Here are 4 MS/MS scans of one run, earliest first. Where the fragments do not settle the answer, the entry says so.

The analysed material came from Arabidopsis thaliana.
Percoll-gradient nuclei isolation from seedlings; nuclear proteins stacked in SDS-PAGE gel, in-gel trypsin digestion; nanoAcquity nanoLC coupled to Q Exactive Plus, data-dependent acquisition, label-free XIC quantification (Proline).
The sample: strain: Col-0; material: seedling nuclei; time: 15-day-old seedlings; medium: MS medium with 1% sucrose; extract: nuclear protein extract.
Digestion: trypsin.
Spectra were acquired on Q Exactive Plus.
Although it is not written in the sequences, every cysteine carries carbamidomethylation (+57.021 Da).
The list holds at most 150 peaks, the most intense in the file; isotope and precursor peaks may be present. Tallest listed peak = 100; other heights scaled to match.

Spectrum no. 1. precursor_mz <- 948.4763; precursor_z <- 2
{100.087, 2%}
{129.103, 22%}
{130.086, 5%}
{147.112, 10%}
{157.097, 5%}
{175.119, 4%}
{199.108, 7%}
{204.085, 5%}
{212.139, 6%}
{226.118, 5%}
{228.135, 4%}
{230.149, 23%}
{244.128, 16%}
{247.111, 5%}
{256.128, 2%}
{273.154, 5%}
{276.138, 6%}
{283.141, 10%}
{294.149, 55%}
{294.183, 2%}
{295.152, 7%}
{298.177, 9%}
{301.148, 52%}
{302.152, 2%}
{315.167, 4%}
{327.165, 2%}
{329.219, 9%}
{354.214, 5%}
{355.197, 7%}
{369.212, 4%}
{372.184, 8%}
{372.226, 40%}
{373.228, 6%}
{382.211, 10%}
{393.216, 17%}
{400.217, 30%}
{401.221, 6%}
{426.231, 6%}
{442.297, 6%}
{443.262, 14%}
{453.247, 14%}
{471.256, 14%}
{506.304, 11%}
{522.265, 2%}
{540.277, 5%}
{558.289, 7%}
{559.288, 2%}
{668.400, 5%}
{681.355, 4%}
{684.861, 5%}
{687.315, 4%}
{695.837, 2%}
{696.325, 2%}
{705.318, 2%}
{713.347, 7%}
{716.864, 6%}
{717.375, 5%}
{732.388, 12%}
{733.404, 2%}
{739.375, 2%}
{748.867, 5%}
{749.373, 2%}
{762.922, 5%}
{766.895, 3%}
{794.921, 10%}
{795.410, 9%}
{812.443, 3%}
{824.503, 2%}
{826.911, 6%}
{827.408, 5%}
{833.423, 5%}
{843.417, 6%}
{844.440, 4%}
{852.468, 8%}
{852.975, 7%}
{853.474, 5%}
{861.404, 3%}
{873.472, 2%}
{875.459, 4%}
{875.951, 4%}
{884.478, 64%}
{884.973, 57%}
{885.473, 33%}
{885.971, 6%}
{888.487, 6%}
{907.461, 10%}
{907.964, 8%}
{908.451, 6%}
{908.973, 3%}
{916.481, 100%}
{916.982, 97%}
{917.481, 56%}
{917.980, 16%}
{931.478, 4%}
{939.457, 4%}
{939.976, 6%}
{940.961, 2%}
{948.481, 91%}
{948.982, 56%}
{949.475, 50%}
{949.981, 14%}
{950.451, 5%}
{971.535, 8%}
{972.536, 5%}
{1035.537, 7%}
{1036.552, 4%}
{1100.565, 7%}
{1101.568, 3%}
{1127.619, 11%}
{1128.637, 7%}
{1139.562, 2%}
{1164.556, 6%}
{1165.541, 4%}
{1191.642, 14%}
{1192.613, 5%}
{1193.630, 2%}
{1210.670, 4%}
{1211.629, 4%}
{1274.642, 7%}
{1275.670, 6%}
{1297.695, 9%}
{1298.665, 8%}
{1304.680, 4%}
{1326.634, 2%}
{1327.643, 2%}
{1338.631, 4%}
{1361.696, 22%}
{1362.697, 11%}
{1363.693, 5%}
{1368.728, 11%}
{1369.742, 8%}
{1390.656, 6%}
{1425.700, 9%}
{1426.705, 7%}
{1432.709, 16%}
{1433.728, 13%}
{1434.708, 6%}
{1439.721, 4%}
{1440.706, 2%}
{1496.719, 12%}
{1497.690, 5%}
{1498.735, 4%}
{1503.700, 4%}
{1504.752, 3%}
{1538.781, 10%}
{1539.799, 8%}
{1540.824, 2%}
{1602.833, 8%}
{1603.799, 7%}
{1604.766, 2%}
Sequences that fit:
1. SGVGVASM[Dioxidation]GVMRPELVM[Oxidation]K: 0.55
2. SGVGVASMGVM[Dioxidation]RPELVM[Oxidation]K: 0.30
Ion assignments (first sequence): 294.149 (y2), 301.148 (b4), 372.226 (a5), 400.217 (b5), 230.149 (y2-CH4SO), 129.103 (y1-H2O), 1361.696 (y12-CH4SO), 393.216 (y3), 244.128 (b3), 453.247 (b6-H2O), 471.256 (b6), 443.262 (a6), 1496.719 (y13), 732.388 (y6), 1362.697 (y12-CH4SO+i), 506.304 (y4), 283.141 (b4-H2O), 147.112 (y1), 382.211 (b5-H2O), 329.219 (y3-CH4SO), 1425.700 (y12), 295.152 (y2+i), 1426.705 (y12+i), 558.289 (b7), 713.347 (y12^2), 1390.656 (b14), 716.864 (y13-CH4SO^2), 1164.556 (b12), 373.228 (a5+i), 888.487 (y7), 826.911 (y15^2), 276.138 (y2-H2O), 401.221 (b5+i), 939.976 (parent-NH3^2), 827.408 (y15^2+i), 130.086 (y1-NH3), 273.154 (a4), 226.118 (b3-H2O), 748.867 (y13^2), 668.400 (y6-CH4SO), 1363.693 (y12-CH4SO+2i), 540.277 (b7-H2O), 687.315 (b14-NH3^2), 315.167 (int GVAS), 1503.700 (b15), 939.457 (parent-H2O^2), 1338.631 (y11), 228.135 (int GVA), 302.152 (b4+i), 695.837 (b14^2), 559.288 (b7+i), 749.373 (y13^2+i)

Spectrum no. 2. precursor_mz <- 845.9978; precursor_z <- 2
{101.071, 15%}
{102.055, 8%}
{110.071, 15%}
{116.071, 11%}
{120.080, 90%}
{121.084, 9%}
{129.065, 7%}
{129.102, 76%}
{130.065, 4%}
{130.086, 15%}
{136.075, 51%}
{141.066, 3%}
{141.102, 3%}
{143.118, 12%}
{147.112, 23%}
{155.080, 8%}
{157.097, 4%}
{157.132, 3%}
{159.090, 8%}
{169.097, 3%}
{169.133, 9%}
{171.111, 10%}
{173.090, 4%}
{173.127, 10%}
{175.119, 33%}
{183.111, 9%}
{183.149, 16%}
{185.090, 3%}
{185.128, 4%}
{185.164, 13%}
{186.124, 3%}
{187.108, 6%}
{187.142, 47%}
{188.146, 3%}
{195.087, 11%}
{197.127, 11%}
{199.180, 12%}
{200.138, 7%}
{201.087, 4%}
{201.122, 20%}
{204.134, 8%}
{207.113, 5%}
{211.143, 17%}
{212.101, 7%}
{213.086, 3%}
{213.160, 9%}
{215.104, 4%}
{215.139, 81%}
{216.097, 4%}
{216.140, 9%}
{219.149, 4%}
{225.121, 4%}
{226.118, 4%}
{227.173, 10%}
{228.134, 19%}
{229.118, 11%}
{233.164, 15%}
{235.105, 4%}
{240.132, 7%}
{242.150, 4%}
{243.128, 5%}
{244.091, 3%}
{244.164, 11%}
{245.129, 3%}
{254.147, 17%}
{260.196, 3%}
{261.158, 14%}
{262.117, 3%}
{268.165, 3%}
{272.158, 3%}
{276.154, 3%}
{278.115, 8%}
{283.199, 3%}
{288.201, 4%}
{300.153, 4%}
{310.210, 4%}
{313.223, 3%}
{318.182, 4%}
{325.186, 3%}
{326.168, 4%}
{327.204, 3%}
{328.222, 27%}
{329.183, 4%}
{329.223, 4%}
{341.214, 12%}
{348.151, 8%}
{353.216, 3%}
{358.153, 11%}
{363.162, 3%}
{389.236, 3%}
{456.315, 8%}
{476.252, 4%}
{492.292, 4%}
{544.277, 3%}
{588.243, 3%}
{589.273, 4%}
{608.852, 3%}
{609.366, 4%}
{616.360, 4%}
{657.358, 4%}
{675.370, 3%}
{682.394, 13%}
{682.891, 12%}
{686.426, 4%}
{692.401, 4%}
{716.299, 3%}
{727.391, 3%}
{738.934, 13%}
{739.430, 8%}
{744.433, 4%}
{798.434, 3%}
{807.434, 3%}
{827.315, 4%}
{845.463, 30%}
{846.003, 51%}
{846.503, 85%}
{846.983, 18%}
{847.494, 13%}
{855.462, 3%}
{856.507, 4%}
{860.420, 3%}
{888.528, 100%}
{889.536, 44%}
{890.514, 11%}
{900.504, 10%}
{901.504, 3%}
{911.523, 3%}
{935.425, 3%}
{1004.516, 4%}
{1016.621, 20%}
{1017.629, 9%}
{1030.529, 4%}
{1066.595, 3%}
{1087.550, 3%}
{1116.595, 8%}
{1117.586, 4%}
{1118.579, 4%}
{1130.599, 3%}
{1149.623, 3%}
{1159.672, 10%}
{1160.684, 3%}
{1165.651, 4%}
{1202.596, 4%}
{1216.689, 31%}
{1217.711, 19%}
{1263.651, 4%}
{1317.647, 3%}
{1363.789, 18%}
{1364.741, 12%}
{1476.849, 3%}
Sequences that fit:
1. TLLFGE[Methyl]KPVTVFGIR: 0.90
Ion assignments: 888.528 (y8), 120.080 (imm F), 215.139 (b2), 187.142 (a2), 889.536 (y8+i), 175.119 (y1), 1216.689 (y11), 328.222 (b3), 201.122 (int VT), 1016.621 (y9), 1363.789 (y12), 254.147 (int E[Methyl]K-H2O), 233.164 (int LF-CO), 261.158 (int LF), 682.394 (y12^2), 738.934 (y13^2), 199.180 (int LL-CO), 143.118 (int GI-CO), 682.891 (y12^2+i), 197.127 (b2-H2O), 244.164 (int E[Methyl]K-CO), 227.173 (int LL), 173.127 (int VT-CO), 900.504 (b8), 171.111 (int GI), 1159.672 (y10), 183.111 (int VT-H2O), 1017.629 (y9+i), 121.084 (imm F+i), 739.430 (y13^2+i), 329.183 (int GE[Methyl]K), 476.252 (int FGE[Methyl]K), 318.182 (int LFG), 201.087 (int GE[Methyl]), 657.358 (b6-H2O), 173.090 (int GE[Methyl]-CO), 692.401 (y6), 329.223 (b3+i), 492.292 (y4), 310.210 (b3-H2O), 288.201 (y2), 1476.849 (y13), 675.370 (b6), 1160.684 (y10+i), 901.504 (b8+i), 188.146 (a2+i), 272.158 (int E[Methyl]K), 608.852 (y11^2)

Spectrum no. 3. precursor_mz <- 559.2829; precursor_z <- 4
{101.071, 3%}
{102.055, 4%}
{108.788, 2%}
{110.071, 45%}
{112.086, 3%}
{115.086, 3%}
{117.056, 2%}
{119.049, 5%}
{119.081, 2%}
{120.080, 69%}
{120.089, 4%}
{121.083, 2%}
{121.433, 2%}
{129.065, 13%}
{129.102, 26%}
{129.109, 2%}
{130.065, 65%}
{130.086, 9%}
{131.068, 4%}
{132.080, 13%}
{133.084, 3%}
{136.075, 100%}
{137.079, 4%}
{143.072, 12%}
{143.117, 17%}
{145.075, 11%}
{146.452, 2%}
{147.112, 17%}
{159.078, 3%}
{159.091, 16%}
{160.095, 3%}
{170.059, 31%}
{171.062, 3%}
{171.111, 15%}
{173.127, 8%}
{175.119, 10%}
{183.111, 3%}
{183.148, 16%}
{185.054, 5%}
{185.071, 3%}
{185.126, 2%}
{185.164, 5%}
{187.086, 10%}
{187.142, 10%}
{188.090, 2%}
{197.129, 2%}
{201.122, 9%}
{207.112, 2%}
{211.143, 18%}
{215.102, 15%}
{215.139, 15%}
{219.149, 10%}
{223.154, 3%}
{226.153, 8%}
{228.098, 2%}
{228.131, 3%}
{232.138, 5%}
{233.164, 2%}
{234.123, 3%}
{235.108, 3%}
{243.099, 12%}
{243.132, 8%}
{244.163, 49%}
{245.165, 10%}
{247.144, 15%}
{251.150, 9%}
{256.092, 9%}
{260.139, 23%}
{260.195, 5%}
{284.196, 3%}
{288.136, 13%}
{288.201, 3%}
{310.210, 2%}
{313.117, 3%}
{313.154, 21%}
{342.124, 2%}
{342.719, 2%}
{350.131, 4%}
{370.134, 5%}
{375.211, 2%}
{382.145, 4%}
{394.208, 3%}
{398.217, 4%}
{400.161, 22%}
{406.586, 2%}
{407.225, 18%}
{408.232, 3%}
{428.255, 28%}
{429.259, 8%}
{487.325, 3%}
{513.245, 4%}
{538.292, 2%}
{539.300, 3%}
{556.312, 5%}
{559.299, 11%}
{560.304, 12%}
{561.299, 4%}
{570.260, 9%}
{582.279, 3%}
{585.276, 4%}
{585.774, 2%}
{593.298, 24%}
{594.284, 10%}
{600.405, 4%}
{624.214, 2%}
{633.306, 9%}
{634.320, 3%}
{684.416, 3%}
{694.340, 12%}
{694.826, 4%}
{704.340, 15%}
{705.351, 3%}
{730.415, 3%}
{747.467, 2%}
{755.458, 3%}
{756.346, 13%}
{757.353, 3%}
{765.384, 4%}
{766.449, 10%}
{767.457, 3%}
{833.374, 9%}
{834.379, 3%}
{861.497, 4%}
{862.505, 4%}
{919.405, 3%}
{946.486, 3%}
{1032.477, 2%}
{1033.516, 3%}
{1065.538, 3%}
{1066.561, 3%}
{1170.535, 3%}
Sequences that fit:
1. DFHIGW[Oxidation]FIHPLVYGEYPK: 0.70
2. none of these: 0.30
Ion assignments: 136.075 (imm Y), 120.080 (imm F), 244.163 (y2), 110.071 (imm H), 129.102 (y1-H2O), 593.298 (y5), 400.161 (b3), 407.225 (y3), 147.112 (y1), 159.091 (imm W), 756.346 (y6), 245.165 (y2+i), 130.086 (y1-NH3), 570.260 (b5), 226.153 (y2-H2O), 102.055 (imm E), 137.079 (imm Y+i), 513.245 (b4), 350.131 (int YGE), 585.276 (b9^2), 398.217 (int FHI), 382.145 (b3-H2O), 408.232 (y3+i), 235.108 (a2), 757.353 (y6+i), 1065.538 (y9), 919.405 (b7), 160.095 (imm W+i), 121.083 (imm F+i), 1032.477 (b8), 310.210 (int PLV), 585.774 (b9^2+i)

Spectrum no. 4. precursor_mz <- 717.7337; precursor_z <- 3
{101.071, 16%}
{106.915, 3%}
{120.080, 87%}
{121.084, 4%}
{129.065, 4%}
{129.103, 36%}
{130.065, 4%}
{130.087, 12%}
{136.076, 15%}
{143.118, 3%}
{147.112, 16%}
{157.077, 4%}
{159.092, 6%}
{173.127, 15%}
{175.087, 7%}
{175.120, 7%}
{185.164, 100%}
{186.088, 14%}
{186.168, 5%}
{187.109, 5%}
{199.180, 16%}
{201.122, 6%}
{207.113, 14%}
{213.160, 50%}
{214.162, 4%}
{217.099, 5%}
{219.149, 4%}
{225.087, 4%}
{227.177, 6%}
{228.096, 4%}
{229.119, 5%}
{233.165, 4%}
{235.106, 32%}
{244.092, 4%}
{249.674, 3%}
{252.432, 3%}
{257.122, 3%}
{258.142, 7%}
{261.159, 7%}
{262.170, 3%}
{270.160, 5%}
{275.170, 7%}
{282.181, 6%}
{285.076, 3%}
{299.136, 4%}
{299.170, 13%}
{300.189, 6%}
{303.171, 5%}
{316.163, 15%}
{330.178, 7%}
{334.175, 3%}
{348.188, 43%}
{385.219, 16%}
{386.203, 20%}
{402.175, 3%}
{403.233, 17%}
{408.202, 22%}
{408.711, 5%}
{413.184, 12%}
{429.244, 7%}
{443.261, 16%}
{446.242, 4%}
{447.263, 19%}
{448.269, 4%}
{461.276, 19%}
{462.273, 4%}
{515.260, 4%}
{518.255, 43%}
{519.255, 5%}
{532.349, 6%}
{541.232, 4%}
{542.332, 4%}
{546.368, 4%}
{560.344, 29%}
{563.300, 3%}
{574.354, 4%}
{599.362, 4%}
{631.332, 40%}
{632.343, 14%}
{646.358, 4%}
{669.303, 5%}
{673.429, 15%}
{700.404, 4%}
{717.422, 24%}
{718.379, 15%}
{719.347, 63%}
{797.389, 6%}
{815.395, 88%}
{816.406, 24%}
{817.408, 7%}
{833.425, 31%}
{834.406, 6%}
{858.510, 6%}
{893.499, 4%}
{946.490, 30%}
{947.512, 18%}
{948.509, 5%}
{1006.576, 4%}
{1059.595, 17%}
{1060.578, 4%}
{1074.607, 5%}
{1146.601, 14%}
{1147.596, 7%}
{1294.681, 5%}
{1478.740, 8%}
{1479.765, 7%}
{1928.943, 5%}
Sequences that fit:
1. IVSFLIGQFSLLW[Oxidation]IDQQK: 0.90
Ion assignments: 185.164 (a2), 815.395 (y6-H2O), 120.080 (imm F), 213.160 (b2), 518.255 (y4), 631.332 (y5), 129.103 (y1-H2O), 235.106 (int SF), 833.425 (y6), 946.490 (y7), 560.344 (b5), 408.202 (y6-H2O^2), 386.203 (y3-NH3), 447.263 (b4), 461.276 (int SFLI), 403.233 (y3), 1059.595 (y8), 385.219 (y3-H2O), 199.180 (int LI-CO), 147.112 (y1), 101.071 (imm Q), 673.429 (b6), 316.163 (int LW[Oxidation]), 173.127 (int SL-CO), 1146.601 (y9), 186.088 (int GQ), 207.113 (int SF-CO), 299.170 (int IGQ), 130.087 (y1-NH3), 1478.740 (y12), 275.170 (y2), 261.159 (int FL), 1147.596 (y9+i), 258.142 (y2-NH3), 429.244 (b4-H2O), 300.189 (b3), 532.349 (a5), 282.181 (b3-H2O), 227.177 (int LI), 858.510 (b8), 201.122 (int SL), 159.092 (imm W), 186.168 (a2+i), 519.255 (y4+i), 229.119 (int ID), 187.109 (int VS), 1074.607 (b10-H2O), 233.165 (int FL-CO), 542.332 (b5-H2O), 244.092 (int DQ), 121.084 (imm F+i), 448.269 (b4+i), 214.162 (b2+i), 446.242 (int IGQF), 334.175 (int VSF), 257.122 (int QQ)